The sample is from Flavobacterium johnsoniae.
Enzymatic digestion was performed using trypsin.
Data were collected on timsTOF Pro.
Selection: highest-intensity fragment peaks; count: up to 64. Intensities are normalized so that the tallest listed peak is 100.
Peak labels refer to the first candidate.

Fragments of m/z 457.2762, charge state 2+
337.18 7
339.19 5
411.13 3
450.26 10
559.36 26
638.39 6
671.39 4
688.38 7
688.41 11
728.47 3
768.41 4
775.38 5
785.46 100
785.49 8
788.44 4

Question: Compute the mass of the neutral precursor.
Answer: From (m/z − 1.00728) × 2 we get 912.538 Da.

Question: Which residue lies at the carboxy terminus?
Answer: Arginine, R.

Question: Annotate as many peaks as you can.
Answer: 337.18 (b(3)-H2O); 559.36 (y(5)); 638.39 (b(6)); 688.41 (y(6)); 768.41 (y(7)-NH3); 785.46 (y(7))

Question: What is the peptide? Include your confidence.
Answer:
1) KPEGLLTR: 0.99

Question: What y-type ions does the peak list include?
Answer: y5, y6 and y7.